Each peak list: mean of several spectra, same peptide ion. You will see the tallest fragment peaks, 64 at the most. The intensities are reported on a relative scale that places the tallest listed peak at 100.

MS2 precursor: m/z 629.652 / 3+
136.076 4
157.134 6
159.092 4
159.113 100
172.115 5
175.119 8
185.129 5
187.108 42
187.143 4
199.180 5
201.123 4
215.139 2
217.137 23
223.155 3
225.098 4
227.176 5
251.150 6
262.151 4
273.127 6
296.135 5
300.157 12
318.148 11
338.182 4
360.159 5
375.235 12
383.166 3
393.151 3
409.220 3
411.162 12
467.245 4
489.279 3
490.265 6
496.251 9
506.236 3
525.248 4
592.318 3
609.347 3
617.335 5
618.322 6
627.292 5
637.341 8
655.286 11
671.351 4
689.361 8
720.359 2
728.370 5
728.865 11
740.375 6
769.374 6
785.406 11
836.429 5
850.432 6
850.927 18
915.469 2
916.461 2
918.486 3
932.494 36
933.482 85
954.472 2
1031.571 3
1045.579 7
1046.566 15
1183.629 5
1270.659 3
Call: SVMIDASHLPFAQN(deam)ISR, 0.99
Modifications: deamidation on N14; Monoisotopic mass: 1885.9356 Da; Matched intensity: 68%
Annotated peaks: 159.113: a2 | 175.119: y1 | 187.108: b2 | 201.123: IS internal | 223.155: HL-CO internal | 225.098: SH internal | 251.150: HL internal | 262.151: y2 | 296.135: ASH internal | 300.157: IDA internal | 318.148: b3 | 338.182: SHL internal | 360.159: MID internal | 375.235: y3 | 409.220: ASHL internal | 411.162: DASH internal | 467.245: y8²⁺ | 490.265: y4 | 592.318: y10²⁺ | 618.322: y5 | 671.351: y12²⁺ | 689.361: y6 | 728.865: y13²⁺ | 785.406: y14²⁺ | 836.429: y7 | 850.927: y15²⁺ | 915.469: y8-H2O | 916.461: y8-NH3 | 933.482: y8 | 954.472: b9 | 1046.566: y9 | 1183.629: y10 | 1270.659: y11

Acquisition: The specimen is from Escherichia coli. Fragmentation = HCD.